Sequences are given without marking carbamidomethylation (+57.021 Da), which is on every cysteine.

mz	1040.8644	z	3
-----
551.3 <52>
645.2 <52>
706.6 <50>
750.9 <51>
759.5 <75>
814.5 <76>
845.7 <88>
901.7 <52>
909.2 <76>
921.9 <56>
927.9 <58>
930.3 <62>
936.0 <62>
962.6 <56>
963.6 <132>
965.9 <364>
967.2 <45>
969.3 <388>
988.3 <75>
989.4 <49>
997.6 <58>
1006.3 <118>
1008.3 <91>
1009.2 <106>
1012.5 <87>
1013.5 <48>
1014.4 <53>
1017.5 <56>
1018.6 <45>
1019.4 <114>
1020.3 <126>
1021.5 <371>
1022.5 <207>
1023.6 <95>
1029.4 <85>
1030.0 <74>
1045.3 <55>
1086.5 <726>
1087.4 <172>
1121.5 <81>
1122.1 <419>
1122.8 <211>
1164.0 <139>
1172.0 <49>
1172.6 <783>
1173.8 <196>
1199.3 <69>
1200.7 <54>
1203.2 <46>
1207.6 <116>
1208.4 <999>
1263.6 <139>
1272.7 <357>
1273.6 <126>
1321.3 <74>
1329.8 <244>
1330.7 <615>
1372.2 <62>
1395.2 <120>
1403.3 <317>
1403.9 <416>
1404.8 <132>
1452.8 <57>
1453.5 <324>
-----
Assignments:
845.7: y15^2
965.9: y17^2
1030.0: y18^2
1086.5: y19^2
1122.1: y20^2
1172.6: y21^2
1208.4: y22^2
1272.7: y23^2
1403.9: y25^2
1453.5: y26^2
969.3: y26^3
814.5: y7-NH3
Proposed peptides:
#1 SQVM[Oxidation]DEATALQLQEGLTSIEEVTKN[Deamidated]LQK (0.45)
#2 SQVM[Oxidation]DEATALQLQEGLTSIEEVTKNLQ[Deamidated]K (0.20)
#3 SQVM[Oxidation]DEATALQLQ[Deamidated]EGLTSIEEVTKNLQK (0.10)
Localization is not certain.

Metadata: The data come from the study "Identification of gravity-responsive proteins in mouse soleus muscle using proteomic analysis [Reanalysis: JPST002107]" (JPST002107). Species of origin: Mus musculus. Protease used: trypsin. The fragmentation method was CID, and the measurements were made on LTQ Orbitrap Elite. Fragment tolerance: 0.5 m/z.